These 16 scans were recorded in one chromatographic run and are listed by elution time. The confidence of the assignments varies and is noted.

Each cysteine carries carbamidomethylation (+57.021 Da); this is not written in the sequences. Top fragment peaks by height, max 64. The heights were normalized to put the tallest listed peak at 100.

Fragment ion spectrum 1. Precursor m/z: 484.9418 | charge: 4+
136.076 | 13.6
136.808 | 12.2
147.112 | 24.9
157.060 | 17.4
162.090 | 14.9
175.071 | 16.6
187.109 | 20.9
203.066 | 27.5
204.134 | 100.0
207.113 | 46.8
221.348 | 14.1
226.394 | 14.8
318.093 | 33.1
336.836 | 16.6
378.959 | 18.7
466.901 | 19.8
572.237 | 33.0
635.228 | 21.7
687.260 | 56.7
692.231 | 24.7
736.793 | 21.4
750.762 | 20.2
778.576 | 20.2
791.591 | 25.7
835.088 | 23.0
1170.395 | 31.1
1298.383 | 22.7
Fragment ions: 147.112 y1 +K, 204.134 y2 +G, 572.237 y10^2, 687.260 y12^2 +DD, 736.793 y13^2 +V, 187.109 y2-NH3, 207.113 a2, 175.071 int(SD-CO), 203.066 int(SD), 318.093 int(SDD)
Best candidate: FSDDVDDDRHDDDADGK [90%]
Monoisotopic mass: 1935.7355 Da
Order taken from the database: F1-D4, D8-D15

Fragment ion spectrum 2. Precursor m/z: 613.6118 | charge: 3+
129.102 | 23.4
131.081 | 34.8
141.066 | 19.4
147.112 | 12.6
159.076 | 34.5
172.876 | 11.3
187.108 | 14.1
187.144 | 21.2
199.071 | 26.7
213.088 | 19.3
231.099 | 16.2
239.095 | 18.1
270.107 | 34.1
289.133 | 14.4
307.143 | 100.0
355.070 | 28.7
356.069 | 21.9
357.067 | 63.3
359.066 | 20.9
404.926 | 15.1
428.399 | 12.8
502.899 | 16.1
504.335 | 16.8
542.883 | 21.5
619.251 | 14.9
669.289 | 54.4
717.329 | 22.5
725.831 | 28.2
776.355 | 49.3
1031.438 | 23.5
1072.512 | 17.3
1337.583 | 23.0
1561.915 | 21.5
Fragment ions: 147.112 y1 +K, 307.143 y2 +C, 1337.583 y11, 669.289 y11^2, 725.831 y12^2 +L, 776.355 y13^2 +T, 159.076 b2 +AS, 129.102 y1-H2O, 289.133 y2-H2O, 141.066 b2-H2O, 270.107 b3-H2O, 131.081 a2, 213.088 int(ET-H2O), 231.099 int(ET)
Best candidate: ASETLTDNSDRINDCK [90%]
Monoisotopic mass: 1837.8112 Da
Order taken from the database: A1-S2, T6-D14

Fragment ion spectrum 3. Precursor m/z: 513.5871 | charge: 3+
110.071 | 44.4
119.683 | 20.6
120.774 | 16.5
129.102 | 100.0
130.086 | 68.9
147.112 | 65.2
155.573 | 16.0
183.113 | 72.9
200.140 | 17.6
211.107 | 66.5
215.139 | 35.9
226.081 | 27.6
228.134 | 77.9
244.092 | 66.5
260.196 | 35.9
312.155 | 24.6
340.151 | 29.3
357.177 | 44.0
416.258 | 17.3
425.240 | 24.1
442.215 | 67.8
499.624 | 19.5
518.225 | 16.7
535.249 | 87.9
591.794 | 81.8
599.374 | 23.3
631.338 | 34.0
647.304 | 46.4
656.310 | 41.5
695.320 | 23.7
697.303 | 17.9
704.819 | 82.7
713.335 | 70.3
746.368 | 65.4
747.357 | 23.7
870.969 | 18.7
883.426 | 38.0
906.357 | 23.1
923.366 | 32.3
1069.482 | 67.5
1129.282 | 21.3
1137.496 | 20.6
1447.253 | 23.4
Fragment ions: 147.112 y1 +K, 260.196 y2 +L, 631.338 y5 +NEQ, 746.368 y6 +D, 883.426 y7 +H, 442.215 y7^2, 1069.482 y9 +GE, 535.249 y9^2, 591.794 y10^2 +L, 656.310 y11^2 +E, 713.335 y12^2 +N, 228.134 b2 +LN, 357.177 b3 +E, 129.102 y1-H2O, 130.086 y1-NH3, 647.304 y11-H2O^2, 704.819 y12-NH3^2, 211.107 b2-NH3, 340.151 b3-NH3, 200.140 a2, 226.081 int(NE-H2O), 244.092 int(NE), 110.071 H immonium
Best candidate: LNELGEHDNEQLK [99%]
Monoisotopic mass: 1537.7372 Da
Order taken from the database: G5-E6, N9-Q11

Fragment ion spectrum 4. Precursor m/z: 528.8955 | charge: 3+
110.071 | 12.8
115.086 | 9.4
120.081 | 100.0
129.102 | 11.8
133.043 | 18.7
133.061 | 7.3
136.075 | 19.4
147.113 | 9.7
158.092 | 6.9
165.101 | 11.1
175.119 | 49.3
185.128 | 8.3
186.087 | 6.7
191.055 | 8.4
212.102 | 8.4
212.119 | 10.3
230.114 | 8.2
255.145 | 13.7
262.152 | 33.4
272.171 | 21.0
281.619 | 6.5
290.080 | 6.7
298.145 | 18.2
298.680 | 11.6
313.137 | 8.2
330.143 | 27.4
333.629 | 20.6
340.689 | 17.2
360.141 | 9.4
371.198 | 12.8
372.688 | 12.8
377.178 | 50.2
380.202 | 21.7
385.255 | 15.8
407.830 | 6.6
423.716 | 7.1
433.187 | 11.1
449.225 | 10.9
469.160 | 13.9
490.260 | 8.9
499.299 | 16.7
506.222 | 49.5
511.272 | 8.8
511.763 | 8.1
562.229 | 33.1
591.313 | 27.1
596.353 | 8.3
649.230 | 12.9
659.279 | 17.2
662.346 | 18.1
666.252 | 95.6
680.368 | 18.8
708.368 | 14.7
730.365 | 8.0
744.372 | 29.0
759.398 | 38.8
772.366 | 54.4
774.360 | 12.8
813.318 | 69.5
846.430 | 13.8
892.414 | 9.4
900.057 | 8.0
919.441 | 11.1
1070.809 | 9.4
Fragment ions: 175.119 y1 +R, 377.178 y3 +SD, 506.222 y4 +E, 666.252 y5 +C, 333.629 y5^2, 813.318 y6 +F, 433.187 b3 +M(+15.99)ER, 562.229 b4 +E, 281.619 b4^2, 659.279 b5 +P, 330.143 b5^2, 772.366 b6 +L, 919.441 b7 +F, 158.092 y1-NH3, 649.230 y5-NH3, 708.368 b6-CH4SO, 744.372 a6, 290.080 int(CE), 120.081 F immonium, 133.043 C(cam) immonium
Best candidate: M(+15.99)EREPLFCESDR [99%]
Monoisotopic mass: 1583.6708 Da
Order taken from the database: M1-R3, S10-D11

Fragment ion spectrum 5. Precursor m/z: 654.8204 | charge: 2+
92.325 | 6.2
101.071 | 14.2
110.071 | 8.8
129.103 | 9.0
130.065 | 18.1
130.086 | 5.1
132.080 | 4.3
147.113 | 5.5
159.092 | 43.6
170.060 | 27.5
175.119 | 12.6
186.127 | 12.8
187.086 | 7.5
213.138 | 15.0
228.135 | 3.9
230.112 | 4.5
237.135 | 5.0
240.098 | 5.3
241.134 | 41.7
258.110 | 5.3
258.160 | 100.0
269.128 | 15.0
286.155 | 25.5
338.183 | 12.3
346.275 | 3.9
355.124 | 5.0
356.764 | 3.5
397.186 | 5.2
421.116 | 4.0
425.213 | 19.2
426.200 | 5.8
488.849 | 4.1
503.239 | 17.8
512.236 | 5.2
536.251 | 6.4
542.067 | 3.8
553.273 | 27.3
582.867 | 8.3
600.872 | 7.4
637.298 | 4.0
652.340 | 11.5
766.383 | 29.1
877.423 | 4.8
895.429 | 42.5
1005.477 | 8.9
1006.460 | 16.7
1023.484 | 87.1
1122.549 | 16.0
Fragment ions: 175.119 y1 +R, 338.183 y2 +Y, 425.213 y3 +S, 553.273 y4 +Q, 652.340 y5 +V, 766.383 y6 +N, 895.429 y7 +E, 1023.484 y8 +Q, 1122.549 y9 +V, 286.155 b2 +WV, 536.251 y4-NH3, 877.423 y7-H2O, 1005.477 y8-H2O, 1006.460 y8-NH3, 503.239 y8-H2O^2, 397.186 b3-NH3, 258.160 a2, 228.135 int(VQ), 230.112 int(QE-CO), 240.098 int(QE-H2O), 258.110 int(QE), 101.071 Q immonium, 159.092 W immonium
Best candidate: WVQENVQSYR [99%]
Monoisotopic mass: 1307.6258 Da
Order taken from the database: none

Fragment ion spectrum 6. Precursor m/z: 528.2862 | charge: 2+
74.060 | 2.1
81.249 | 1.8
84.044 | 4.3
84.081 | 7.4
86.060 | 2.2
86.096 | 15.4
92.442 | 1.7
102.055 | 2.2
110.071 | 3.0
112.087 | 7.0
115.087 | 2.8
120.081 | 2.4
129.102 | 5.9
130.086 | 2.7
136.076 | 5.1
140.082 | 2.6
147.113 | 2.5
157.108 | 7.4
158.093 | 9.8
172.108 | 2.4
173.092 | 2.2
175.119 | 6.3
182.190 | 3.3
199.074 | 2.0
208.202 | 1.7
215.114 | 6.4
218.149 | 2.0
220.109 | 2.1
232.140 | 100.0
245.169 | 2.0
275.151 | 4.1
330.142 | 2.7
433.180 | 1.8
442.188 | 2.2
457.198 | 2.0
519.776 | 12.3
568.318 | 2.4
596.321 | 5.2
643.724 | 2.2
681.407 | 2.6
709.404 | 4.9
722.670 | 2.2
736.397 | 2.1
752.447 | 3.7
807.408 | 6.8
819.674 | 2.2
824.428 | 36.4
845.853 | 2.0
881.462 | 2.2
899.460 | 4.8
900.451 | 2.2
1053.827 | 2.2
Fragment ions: 175.119 y1 +R, 232.140 y2 +G, 736.397 y6, 899.460 y7 +Y, 596.321 b4, 709.404 b5 +L, 824.428 b6 +D, 881.462 b7 +G, 157.108 y1-H2O, 158.093 y1-NH3, 215.114 y2-NH3, 330.142 y3-NH3, 807.408 b6-NH3, 681.407 a5, 519.776 parent-NH3^2, 86.096 L/I immonium, 112.087 R-NH3 immonium, 136.076 Y immonium
Best candidate: RYYLLDGR [99%]
Monoisotopic mass: 1054.5560 Da
Order taken from the database: Y3-L4

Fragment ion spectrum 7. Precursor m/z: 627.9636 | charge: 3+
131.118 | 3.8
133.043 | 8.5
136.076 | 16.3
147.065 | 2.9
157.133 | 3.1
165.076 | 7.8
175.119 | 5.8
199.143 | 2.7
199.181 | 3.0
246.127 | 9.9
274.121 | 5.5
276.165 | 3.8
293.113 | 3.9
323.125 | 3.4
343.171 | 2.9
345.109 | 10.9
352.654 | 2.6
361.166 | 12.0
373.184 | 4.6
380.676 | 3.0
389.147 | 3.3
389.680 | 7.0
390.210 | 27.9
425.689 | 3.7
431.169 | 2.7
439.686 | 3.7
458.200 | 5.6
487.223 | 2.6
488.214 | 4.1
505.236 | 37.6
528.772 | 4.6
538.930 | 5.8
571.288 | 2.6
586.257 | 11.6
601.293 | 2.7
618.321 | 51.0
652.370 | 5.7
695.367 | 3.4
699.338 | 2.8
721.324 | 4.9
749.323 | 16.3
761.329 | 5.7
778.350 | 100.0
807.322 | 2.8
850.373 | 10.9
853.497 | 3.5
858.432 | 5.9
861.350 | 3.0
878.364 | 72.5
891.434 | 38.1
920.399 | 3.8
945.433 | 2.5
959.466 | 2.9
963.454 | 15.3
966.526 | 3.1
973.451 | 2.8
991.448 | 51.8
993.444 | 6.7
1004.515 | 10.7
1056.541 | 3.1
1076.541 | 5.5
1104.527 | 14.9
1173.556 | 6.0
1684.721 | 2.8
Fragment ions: none
Best candidate: unassigned

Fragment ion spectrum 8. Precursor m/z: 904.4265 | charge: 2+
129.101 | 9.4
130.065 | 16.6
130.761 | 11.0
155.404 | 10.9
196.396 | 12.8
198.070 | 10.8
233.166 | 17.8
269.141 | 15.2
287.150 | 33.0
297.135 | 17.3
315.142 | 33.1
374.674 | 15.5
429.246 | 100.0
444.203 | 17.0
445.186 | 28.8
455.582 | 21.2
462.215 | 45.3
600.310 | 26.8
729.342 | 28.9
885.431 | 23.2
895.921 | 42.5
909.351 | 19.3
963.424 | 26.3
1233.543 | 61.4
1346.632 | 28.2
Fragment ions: 429.246 y4, 600.310 y6 +GN, 729.342 y7 +E, 885.431 y9 +GV, 1233.543 y12 +STC, 1346.632 y13 +I, 315.142 b2 +QW, 462.215 b3 +F, 129.101 y1-H2O, 297.135 b2-H2O, 444.203 b3-H2O, 445.186 b3-NH3, 287.150 a2, 895.921 parent-NH3^2
Best candidate: QWFISTCGVEGNPGQK [90%]
Monoisotopic mass: 1806.8359 Da
Order taken from the database: Q1-W2, S5-C7, G8-V9, G11-N12, P13-K16

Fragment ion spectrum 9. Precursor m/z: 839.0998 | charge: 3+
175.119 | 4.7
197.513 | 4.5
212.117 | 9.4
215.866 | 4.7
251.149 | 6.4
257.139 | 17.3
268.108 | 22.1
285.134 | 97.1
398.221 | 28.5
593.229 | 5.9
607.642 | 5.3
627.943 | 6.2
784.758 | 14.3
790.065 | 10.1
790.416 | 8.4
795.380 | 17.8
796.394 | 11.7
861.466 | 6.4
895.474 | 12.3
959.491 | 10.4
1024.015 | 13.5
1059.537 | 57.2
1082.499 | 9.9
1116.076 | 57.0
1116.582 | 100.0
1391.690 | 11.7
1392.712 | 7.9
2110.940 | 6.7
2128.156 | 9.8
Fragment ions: 175.119 y1 +R, 795.380 y6, 1082.499 y9 +SAE, 1391.690 y12 +PVL, 959.491 y16^2, 1024.015 y17^2 +E, 1059.537 y18^2 +A, 1116.076 y19^2 +L, 285.134 b2 +FH, 398.221 b3 +L, 257.139 a2, 251.149 int(HL), 1116.582 y19^2 M+1
Best candidate: FHLAEELQRPVLSAEPCVYTR [90%]
Monoisotopic mass: 2514.2689 Da
Order taken from the database: F1-H2, E6-R9, P10-L12, S13-E15, P16-T20

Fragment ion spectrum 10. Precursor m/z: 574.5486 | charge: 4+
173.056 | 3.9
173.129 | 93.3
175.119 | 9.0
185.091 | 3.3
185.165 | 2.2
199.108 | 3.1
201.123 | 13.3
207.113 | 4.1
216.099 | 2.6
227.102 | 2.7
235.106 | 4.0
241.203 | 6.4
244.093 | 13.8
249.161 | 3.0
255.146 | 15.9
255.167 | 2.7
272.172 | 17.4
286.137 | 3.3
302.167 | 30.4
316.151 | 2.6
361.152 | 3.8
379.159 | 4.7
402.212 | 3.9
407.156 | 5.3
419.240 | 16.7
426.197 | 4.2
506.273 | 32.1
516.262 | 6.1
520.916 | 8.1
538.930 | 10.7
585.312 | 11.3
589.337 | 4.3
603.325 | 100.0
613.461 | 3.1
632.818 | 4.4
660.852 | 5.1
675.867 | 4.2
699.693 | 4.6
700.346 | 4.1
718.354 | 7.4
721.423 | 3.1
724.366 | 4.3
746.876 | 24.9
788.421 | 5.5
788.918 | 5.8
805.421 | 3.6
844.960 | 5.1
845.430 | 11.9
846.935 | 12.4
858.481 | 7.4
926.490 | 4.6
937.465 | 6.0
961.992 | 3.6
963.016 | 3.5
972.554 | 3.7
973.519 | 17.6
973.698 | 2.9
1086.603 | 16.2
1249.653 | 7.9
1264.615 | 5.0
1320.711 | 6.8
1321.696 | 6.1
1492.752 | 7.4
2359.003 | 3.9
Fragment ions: 175.119 y1 +R, 272.172 y2 +P, 419.240 y3 +F, 506.273 y4 +S, 603.325 y5 +P, 302.167 y5^2, 718.354 y6 +D, 724.366 y12^2, 788.421 y13^2 +K, 844.960 y14^2 +L, 926.490 y15^2 +Y, 201.123 b2 +SI, 846.935 b15^2, 255.146 y2-NH3, 402.212 y3-NH3, 585.312 y5-H2O, 700.346 y6-H2O, 426.197 b5-H2O, 173.129 a2, 173.056 int(GD), 185.091 int(PS), 199.108 int(PE-CO), 207.113 int(AY-CO), 227.102 int(PE), 235.106 int(AY), 244.093 int(GDA), 286.137 int(IGD), 316.151 int(SLD), 407.156 int(GDAY), 788.918 y13^2 M+1
Best candidate: SIGDAYLKRPEFSLDPSFPR [99%]
Monoisotopic mass: 2294.1695 Da
Order taken from the database: S1-I2, G3-A5, R9-L14

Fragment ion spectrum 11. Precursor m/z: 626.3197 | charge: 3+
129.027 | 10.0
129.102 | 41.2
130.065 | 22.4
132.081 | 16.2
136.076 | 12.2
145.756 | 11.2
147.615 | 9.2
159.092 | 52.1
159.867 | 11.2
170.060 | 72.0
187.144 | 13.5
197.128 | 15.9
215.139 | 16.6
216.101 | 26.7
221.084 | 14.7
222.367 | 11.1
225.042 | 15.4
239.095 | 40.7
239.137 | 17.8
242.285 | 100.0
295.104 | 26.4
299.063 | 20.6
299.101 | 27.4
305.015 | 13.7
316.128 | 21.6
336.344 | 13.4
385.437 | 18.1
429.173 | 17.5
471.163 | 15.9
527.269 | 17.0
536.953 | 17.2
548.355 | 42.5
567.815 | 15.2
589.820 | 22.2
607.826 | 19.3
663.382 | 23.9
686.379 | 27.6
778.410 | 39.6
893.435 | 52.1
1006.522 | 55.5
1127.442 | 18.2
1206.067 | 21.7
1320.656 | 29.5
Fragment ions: 548.355 y4, 663.382 y5 +D, 778.410 y6 +D, 893.435 y7 +D, 1006.522 y8 +L, 567.815 y9^2 +K, 316.128 b2 +WE, 159.092 W immonium
Best candidate: WEQIADKLDDDLFIR [99%]
Monoisotopic mass: 1875.9367 Da
Order taken from the database: W1-E2, Q3-D6, L12-R15

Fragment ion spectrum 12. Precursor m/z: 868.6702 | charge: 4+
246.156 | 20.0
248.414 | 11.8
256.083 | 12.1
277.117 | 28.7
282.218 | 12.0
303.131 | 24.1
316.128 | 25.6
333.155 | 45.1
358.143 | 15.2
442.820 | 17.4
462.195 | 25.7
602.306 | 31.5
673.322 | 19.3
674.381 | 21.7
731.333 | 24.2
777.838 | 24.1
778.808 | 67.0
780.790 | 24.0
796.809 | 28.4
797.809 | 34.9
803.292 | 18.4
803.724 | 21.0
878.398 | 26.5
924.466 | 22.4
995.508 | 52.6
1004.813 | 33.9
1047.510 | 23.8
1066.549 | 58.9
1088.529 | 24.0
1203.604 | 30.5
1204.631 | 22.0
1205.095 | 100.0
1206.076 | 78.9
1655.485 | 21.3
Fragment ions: 246.156 y2 +AR, 674.381 y6, 924.466 y8 +SY, 995.508 y9 +A, 1066.549 y10 +A, 1203.604 y11 +H, 602.306 y11^2, 1205.095 y22^2, 803.724 y22^3, 333.155 b3 +NAF, 462.195 b4 +E, 316.128 b3-NH3, 277.117 int(FE)
Best candidate: NAFEWGSSAIPHSEDAIQVTQHAASYLVSEAR [90%]
Monoisotopic mass: 3470.6491 Da
Order taken from the database: N1-F3, W5-I10, P11-Q21, S25-Y26, L27-E30, A31-R32

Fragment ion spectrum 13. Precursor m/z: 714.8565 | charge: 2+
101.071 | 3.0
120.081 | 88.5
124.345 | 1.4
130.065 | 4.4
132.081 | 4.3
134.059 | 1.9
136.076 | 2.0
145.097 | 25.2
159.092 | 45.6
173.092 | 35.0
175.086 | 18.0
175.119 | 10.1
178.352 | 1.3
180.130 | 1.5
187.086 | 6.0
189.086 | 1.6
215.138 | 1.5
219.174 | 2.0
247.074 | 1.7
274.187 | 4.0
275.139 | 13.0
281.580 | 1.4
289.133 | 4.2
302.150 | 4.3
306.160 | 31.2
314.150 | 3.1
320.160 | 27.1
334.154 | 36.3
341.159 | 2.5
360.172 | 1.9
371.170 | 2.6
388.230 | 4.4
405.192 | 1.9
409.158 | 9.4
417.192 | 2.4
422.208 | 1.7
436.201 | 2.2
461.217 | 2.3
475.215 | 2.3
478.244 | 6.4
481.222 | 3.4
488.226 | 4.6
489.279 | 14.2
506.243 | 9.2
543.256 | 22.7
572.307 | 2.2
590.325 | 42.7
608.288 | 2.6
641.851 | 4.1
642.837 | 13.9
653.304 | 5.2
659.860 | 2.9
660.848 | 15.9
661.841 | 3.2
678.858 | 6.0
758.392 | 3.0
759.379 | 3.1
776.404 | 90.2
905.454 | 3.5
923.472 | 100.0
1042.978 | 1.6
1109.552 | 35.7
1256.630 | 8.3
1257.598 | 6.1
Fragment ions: 175.119 y1 +R, 274.187 y2 +V, 388.230 y3 +N, 489.279 y4 +T, 590.325 y5 +T, 776.404 y6 +W, 923.472 y7 +F, 1109.552 y8 +W, 1256.630 y9 +F, 173.092 b2 +TA, 320.160 b3 +F, 506.243 b4 +W, 653.304 b5 +F, 758.392 y6-H2O, 759.379 y6-NH3, 905.454 y7-H2O, 302.150 b3-H2O, 488.226 b4-H2O, 145.097 a2, 478.244 a4, 306.160 int(FW-CO), 334.154 int(FW), 405.192 int(AFW), 481.222 int(FWF), 120.081 F immonium, 159.092 W immonium
Best candidate: TAFWFWTTNVR [99%]
Monoisotopic mass: 1427.6986 Da
Order taken from the database: T1-A2

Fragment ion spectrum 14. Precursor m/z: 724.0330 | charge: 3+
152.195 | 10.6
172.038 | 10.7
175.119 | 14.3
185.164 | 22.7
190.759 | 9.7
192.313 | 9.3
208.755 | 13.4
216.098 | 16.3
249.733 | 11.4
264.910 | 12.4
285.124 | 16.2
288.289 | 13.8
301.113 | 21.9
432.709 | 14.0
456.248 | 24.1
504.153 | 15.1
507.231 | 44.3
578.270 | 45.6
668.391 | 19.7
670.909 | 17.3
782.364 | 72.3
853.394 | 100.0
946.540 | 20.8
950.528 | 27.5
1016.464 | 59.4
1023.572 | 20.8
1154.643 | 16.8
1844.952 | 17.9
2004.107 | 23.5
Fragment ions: 175.119 y1 +R, 507.231 y5, 578.270 y6 +A, 782.364 y8 +GF, 853.394 y9 +A, 1016.464 y10 +Y, 456.248 b4, 668.391 b6 +VL, 1023.572 b9 +LQN, 1154.643 b10 +M, 185.164 a2, 216.098 int(AGS)
Best candidate: VLNEVLLQNMYAGFAGSMGR [90%]
Monoisotopic mass: 2169.0711 Da
Order taken from the database: V1-E4, V5-L6, L7-N9, G13-F14, G16-G19

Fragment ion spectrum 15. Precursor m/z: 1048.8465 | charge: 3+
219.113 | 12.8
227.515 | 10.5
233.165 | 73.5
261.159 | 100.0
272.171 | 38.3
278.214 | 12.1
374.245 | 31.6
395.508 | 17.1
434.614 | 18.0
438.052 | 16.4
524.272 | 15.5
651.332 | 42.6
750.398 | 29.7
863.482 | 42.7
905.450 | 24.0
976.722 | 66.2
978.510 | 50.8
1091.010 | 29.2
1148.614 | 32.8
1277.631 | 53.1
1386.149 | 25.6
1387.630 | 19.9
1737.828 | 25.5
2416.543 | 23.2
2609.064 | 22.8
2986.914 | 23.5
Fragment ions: 272.171 y2 +PR, 651.332 y5 +QNH, 750.398 y6 +V, 863.482 y7 +I, 978.510 y8 +D, 1148.614 y10 +AV, 1737.828 y15, 1091.010 y18^2 +WEQ, 1386.149 y24^2, 261.159 b2 +FL, 374.245 b3 +I, 233.165 a2, 219.113 int(FA)
Best candidate: FLIFASDGLWEQMSNQEAVDIVQNHPR [90%]
Monoisotopic mass: 3143.5135 Da
Order taken from the database: F1-L2, F4-L9, W10-Q12, M13-E17, A18-V19, Q23-H25, P26-R27

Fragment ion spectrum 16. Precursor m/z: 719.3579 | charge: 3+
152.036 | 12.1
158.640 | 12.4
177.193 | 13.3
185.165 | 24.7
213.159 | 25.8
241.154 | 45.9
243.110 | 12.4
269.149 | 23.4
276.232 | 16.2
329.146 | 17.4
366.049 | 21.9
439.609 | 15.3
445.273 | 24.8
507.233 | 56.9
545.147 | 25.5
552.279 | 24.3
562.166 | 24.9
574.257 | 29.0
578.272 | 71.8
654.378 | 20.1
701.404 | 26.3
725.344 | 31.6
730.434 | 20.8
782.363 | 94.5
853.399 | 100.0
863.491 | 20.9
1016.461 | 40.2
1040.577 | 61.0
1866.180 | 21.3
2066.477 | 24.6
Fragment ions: 507.233 y5, 578.272 y6 +A, 725.344 y7 +F, 782.363 y8 +G, 853.399 y9 +A, 1016.461 y10 +Y, 574.257 y11^2 +M, 213.159 b2 +VL, 654.378 b6, 185.165 a2, 243.110 int(QN), 329.146 int(NDV)
Best candidate: VLNDVLLQNMYAGFAGSMGR [90%]
Monoisotopic mass: 2155.0554 Da
Order taken from the database: V1-L2, N3-L6, L7-N9, G16-R20

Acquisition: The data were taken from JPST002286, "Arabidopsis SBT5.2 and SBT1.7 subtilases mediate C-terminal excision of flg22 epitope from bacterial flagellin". Experimental condition: organism: Arabidopsis thaliana; strain: Columbia; material: native 2D gel piece of submerged culture medium; genotype: wild type; medium: B5 liquid medium with 1% sucrose; extract: in-gel Lys-C/trypsin digest. Peptides were produced with trypsin as the protease. Peptides were fragmented with HCD and the spectra were recorded on Q Exactive.